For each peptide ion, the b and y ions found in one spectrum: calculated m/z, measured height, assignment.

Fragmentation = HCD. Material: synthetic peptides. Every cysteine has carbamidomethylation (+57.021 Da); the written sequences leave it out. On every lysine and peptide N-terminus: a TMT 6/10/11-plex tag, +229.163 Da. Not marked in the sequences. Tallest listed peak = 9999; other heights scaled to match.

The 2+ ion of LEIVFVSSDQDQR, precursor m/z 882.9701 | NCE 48
472.297;9999 b2|303.178;9301 y2|343.254;4499 b1|585.381;3501 b3|175.119;3401 y1|684.449;2199 b4|546.263;1100 y4|831.518;600 b5|418.204;100 y3|835.354;100 y7

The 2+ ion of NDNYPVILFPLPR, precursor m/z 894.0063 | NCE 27
459.240;9999 b2|736.346;6201 b4|1051.666;5200 y9|1328.772;3300 y11|482.309;2800 y4|573.283;2400 b3|1305.704;2300 b9|344.213;2199 b1|629.377;2199 y5|1158.636;1999 b8|
1045.552;1800 b7|272.172;1700 y2|932.468;1600 b6|742.461;1400 y6|175.119;700 y1|855.545;700 y7|1515.841;700 b11|1214.730;600 y10|1443.799;600 y12

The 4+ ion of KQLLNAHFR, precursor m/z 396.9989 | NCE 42
358.247;9999 b2^2|175.119;5400 y1|322.187;4599 y2|294.218;4499 b1^2|414.789;4299 b3^2|459.246;1600 y3|230.127;1300 y3^2|471.331;1200 b4^2|528.352;1200 b5^2|530.283;1000 y4|
644.326;1000 y5|587.428;500 b1|757.410;300 y6|715.487;200 b2|828.571;200 b3|265.645;100 y4^2

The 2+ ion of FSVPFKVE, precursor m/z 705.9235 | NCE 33
848.508;9999 y5|563.339;7299 b3|582.863;4699 b6^2|632.397;4699 b7^2|464.271;3999 b2|377.239;3401 b1|1034.608;2500 y7|947.576;1400 y6|604.387;600 y3|807.460;600 b5|
751.455;500 y4

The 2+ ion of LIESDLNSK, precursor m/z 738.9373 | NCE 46
343.254;9999 b1|787.440;4099 b5|456.338;2700 b2|463.308;2700 y2|585.381;2199 b3|376.276;1800 y1|690.435;1200 y4|577.351;1100 y3|672.413;800 b4|892.494;300 y6|
805.462;200 y5|900.524;200 b6|1014.567;200 b7|1021.536;200 y7

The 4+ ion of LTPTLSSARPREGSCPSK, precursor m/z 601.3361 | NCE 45
444.302;9999 b2|560.361;7201 y3|376.276;5600 y1|343.254;5497 b1|642.402;5097 b4|463.308;5000 y2|623.824;1999 y9^2|687.363;1300 y17^3|824.425;1200 y13^2|653.681;1100 y16^3|
807.423;1100 y5|280.684;900 y3^2|720.391;800 y4|755.486;800 b5|864.445;800 y6|980.018;800 y16^2|578.848;600 b9^2|842.518;600 b6|931.491;600 y15^2|993.487;600 y7|
780.909;400 y12^2|880.967;400 y14^2|621.330;300 y15^3|470.619;200 b11^3|561.651;200 b14^3|587.647;200 y14^3|647.346;200 b16^3

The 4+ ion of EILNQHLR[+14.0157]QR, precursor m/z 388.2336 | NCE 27
483.273;9999 y7^2|472.297;8300 b2|359.213;4099 b1|426.252;2900 y6^2|362.222;2099 y5^2|473.294;1600 y3|539.815;1500 y8^2|585.381;1400 b3|293.693;900 y4^2|360.212;700 y8^3|
175.119;500 y1|699.424;400 b4|322.518;300 y7^3|586.378;300 y4|241.817;200 y5^3|303.178;200 y2|237.151;100 y3^2|596.357;100 y9^2|827.482;100 b5

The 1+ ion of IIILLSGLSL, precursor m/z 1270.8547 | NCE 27
682.506;9999 b4|795.591;8700 b5|569.422;7997 b3|456.338;5200 b2|882.623;4399 b6|1052.728;3601 b8|343.254;3300 b1|939.644;2700 b7|1139.760;1100 b9|476.271;200 y5|
589.356;200 y6|702.440;200 y7

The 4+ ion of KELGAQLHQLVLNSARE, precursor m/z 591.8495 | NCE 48
543.340;9999 b6^2|479.310;4299 b5^2|443.792;3798 b4^2|599.882;2300 b7^2|358.739;1400 b2^2|689.358;1400 y6|415.281;1200 b3^2|788.426;1200 y7|901.510;1200 y8|576.274;900 y5|
957.613;700 b5|1085.672;600 b6|462.231;500 y4|488.629;400 b9^3|886.576;400 b4|1029.569;400 y9|375.199;300 y3|445.943;300 b8^3|587.428;300 b1|716.471;300 b2|
294.218;200 b1^2|304.162;200 y2|559.347;200 b11^3|668.411;200 b8^2|829.555;200 b3|1198.756;200 b7

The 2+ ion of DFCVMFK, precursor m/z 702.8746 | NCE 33
345.197;9999 b1|376.276;7997 y1|654.385;7797 y3|523.344;5898 y2|652.296;5800 b3|751.365;4899 b4|882.405;4599 b5|492.266;3899 b2|753.453;3501 y4|1060.552;3401 y6|
913.484;3200 y5|1029.474;1999 b6